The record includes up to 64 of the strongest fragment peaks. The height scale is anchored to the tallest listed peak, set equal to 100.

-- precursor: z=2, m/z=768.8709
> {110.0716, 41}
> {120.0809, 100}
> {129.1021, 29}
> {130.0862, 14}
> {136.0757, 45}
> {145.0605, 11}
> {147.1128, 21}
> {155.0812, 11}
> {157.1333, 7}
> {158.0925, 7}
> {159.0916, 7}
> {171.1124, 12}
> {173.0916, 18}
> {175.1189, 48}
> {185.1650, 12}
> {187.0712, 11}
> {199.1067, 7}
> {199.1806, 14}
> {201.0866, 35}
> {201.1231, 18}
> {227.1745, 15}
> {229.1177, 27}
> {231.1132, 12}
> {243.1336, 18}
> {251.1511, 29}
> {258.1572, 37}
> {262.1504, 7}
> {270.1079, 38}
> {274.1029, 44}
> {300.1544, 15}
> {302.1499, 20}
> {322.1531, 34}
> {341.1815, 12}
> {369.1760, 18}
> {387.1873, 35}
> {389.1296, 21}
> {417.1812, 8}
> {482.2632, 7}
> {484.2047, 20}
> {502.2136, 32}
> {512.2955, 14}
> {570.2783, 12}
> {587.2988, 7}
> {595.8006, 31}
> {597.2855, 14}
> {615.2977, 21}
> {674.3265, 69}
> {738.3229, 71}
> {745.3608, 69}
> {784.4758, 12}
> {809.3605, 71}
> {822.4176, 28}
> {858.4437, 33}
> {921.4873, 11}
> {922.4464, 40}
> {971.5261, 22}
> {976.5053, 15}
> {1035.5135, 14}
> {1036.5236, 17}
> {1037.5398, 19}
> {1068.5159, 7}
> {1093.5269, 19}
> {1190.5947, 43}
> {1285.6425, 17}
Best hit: LDSGELIAPFGDM[Oxidation]R (prob. 0.99)
Modifications: oxidation on M13
Error: -1.1 ppm
Share of listed intensity explained: 55%
Backbone bonds with an ion: 7 of 13
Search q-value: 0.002
Observed mass: 1535.727 Da
Explained peaks: 175.1189 y(1) | 322.1531 y(2) | 738.3229 y(6) | 809.3605 y(7) | 922.4464 y(8) | 229.1177 b(2) | 502.2136 b(5) | 615.2977 b(6) | 158.0925 y(1)-NH3 | 258.1572 y(2)-CH4SO | 674.3265 y(6)-CH4SO | 745.3608 y(7)-CH4SO | 858.4437 y(8)-CH4SO | 971.5261 y(9)-CH4SO | 484.2047 b(5)-H2O | 597.2855 b(6)-H2O | 201.1231 a(2) | 587.2988 a(6) | 274.1029 internal SGE | 300.1544 internal GEL | 302.1499 internal PFG | 387.1873 internal SGEL | 389.1296 internal DSGE | 120.0809 immonium F
Looks chimeric with: EAFPGDVFYLHSR, 2+, precursor 769.38. Ions: 201.0866 b(2) | 262.1504 y(2) | 512.2955 y(4) | 921.4873 y(7) | 1036.5236 y(8) | 1190.5947 y(10)

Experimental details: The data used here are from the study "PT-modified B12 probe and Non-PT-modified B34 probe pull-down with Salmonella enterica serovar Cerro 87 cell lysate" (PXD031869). Sample species: Salmonella enterica subsp. enterica serovar Cerro. Sample details: strain: Cerro 87; material: cell lysate pull-down; medium: LB; treatment: PT-modified DNA probe B12 pull-down. Protease for the digest: trypsin. Run on Q Exactive.